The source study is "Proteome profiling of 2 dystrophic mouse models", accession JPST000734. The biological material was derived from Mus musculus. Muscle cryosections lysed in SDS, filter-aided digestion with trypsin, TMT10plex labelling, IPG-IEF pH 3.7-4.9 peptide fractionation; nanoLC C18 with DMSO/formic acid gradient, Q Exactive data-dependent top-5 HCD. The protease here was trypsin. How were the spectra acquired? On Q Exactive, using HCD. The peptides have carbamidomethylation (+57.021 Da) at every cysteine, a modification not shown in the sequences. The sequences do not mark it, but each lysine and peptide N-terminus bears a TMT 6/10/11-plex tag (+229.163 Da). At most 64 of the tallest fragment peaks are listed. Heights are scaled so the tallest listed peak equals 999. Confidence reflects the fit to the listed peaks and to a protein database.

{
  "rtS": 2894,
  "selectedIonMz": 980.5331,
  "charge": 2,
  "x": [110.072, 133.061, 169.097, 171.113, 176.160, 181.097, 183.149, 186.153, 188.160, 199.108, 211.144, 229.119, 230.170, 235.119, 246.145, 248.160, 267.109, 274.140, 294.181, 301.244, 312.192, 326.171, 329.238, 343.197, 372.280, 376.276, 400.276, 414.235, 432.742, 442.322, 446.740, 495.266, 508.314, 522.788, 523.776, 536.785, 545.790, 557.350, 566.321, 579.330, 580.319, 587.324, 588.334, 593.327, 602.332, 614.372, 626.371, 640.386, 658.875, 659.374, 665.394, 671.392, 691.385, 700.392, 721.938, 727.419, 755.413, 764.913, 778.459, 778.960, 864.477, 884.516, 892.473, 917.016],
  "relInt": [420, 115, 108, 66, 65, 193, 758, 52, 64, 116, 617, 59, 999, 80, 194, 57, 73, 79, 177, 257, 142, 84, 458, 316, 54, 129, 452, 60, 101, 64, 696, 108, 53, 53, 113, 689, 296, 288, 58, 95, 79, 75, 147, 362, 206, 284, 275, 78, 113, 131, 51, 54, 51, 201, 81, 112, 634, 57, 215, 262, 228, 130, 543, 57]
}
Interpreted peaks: {"133.061": "y1", "246.145": "y2", "343.197": "y3", "414.235": "y4", "329.238": "b1", "400.276": "b2", "626.371": "b4", "755.413": "b5", "892.473": "b6", "545.790": "b8(2+)", "602.332": "b9(2+)", "658.875": "b10(2+)", "229.119": "y2-17", "326.171": "y3-17", "536.785": "b8-18(2+)", "593.327": "b9-18(2+)", "700.392": "b11-18(2+)", "764.913": "b12-18(2+)", "301.244": "a1", "372.280": "a2", "727.419": "a5", "864.477": "a6", "169.097": "int(AP)", "171.113": "int(PT-28)", "181.097": "int(PT-18)", "183.149": "int(PL-28)", "199.108": "int(PT)", "211.144": "int(PL)", "235.119": "int(HP)", "267.109": "int(EH)", "294.181": "int(PTL-18)", "312.192": "int(PTL)", "110.072": "immonium H", "230.170": "intact tag", "659.374": "b10(2+) 13C"}
Putative peptide: VAPEEHPTLLTEAPLN
Reliability: 0.99
Modified residues: only the fixed ones; Elemental formula: C85[13C]4H143N20[15N]O28; Calculated monoisotopic mass: 1959.0516 Da; Intensity explained: 73%; Backbone bonds with an ion: 12 of 15; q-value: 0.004; Precursor neutral mass: 1959.052 Da; Peptide ends: one end was not made by the enzyme